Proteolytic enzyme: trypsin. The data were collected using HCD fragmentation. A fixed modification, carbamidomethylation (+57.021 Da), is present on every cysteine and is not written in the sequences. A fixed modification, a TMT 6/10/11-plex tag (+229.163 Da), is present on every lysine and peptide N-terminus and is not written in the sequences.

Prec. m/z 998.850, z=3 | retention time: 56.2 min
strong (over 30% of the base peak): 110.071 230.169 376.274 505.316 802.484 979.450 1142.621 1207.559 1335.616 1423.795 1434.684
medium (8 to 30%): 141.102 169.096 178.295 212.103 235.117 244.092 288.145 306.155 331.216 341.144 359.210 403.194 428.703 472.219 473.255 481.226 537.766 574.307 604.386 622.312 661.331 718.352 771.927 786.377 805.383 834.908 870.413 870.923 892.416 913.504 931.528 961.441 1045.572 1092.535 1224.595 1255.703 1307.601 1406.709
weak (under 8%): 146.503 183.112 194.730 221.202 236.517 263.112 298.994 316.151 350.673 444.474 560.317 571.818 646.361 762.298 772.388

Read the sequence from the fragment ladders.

Neutral mass 2993.528 Da (precursor m/z 998.850, 3+).

With water plus a proton (19.018) as the starting point, the y ladder from the C-terminus reads:
y1 376.274: +357.256 = K(+229.16)
y2 505.316: +129.042 = E
y3 604.386: +99.070 = V
y5 802.484: +198.098 = a gap that could be P + T
y6 931.528: +129.044 = E
y7 1045.572: +114.044 = N
y8 1142.621: +97.049 = P
y9 1255.703: +113.082 = L/I
y11 1423.795: +168.092 = a gap that could be A + P
What remains between the final y ion and the whole peptide (MH+)? 1570.74 = an unread stretch

Starting from a proton (1.007), the b series reads from the N-terminus:
b1 359.210: +358.203 = E with the terminal +229.16
b2 473.255: +114.045 = N
b3 574.307: +101.052 = T
b4 661.331: +87.024 = S
b5 718.352: +57.021 = G
b6 805.383: +87.031 = S
b7 892.416: +87.033 = S
b8 979.450: +87.034 = S
b9 1092.535: +113.085 = L/I
b10 1207.559: +115.024 = D
b11 1335.616: +128.057 = Q
b12 1434.684: +99.068 = V

Given the precursor mass, the b ion at 1434.684 and the y ion at 1423.795 break bonds that are 137.06 apart: H

Together the steps give ENTSGSSSLDQVH[gap 168.092]LPNE[gap 198.098]VEK, with each open stretch written as its mass. L stands for leucine or isoleucine, which have the same mass.

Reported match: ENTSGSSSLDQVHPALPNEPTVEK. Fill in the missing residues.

PA accounts for the 168.092 gap (calc. 168.090).
PT accounts for the 198.098 gap (calc. 198.100).
Whole peptide: calculated 2993.535 Da, measured 2993.528.

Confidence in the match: 99%
Explained peaks: 802.484 (y5) | 1142.621 (y8) | 1207.559 (b10) | 1335.616 (b11) | 230.169 (tag ion) | 110.071 (imm H) | 1434.684 (b12) | 376.274 (y1) | 1423.795 (y11) | 505.316 (y2) | 979.450 (b8) | 341.144 (int(PNE)) | 805.383 (b6) | 961.441 (b8-H2O) | 169.096 (int(PA)) | 604.386 (y3) | 1255.703 (y9) | 892.416 (b7) | 359.210 (b1) | 1092.535 (b9) | 212.103 (int(PN)) | 661.331 (b4) | 786.377 (b13++) | 718.352 (b5) | 931.528 (y6) | 574.307 (b3) | 1045.572 (y7) | 473.255 (b2) | 834.908 (b14++) | 244.092 (int(DQ)) | 771.927 (y12-H2O++) | 306.155 (int(HPA)) | 331.216 (a1) | 141.102 (int(PA-CO)) | 870.413 (b15++) | 235.117 (int(HP)) | 571.818 (y8++) | 316.151 (int(SLD))